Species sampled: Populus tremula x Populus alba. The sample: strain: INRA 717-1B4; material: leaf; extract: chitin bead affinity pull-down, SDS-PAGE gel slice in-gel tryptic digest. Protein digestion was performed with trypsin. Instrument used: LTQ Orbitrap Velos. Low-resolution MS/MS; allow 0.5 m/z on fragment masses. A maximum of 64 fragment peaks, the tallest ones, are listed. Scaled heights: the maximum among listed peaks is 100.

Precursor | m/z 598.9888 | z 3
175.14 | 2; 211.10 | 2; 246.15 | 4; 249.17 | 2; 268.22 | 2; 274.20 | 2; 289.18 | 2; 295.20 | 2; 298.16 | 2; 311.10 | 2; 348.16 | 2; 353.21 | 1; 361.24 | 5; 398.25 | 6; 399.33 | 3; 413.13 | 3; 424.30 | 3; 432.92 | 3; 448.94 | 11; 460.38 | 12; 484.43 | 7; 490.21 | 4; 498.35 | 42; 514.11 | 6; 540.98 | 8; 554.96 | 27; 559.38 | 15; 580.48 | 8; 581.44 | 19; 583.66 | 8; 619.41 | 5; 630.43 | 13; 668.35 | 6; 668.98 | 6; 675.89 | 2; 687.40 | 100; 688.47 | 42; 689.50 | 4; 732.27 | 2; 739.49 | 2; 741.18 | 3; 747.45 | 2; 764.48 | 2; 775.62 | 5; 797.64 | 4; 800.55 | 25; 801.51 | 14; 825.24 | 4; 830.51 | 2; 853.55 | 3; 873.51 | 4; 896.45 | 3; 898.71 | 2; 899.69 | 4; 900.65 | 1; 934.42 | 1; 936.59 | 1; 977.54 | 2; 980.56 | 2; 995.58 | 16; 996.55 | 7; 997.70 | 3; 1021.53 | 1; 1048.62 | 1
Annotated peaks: {"246.15": "y2", "361.24": "y3", "448.94": "b8++", "460.38": "y4", "498.35": "b9++", "554.96": "b10++", "559.38": "y5", "583.66": "b11++", "630.43": "y6", "668.35": "b13++", "687.40": "y7", "688.47": "y7 isotope", "741.18": "y14++", "775.62": "b15++", "797.64": "y15++", "800.55": "y8", "801.51": "y8 isotope", "896.45": "b8", "899.69": "y9", "900.65": "y9 isotope", "995.58": "b9", "996.55": "b9 isotope"}
Proposed peptide: [+57.0215]-GSIGHVC[+57.0215]QVIGAVVDVK
Match probability: 40%
Not ruled out: GSIGH[+57.0215]VC[+57.0215]QVIGAVVDVK [25%]; anything else [35%]
Neutral mass: 1793.945 Da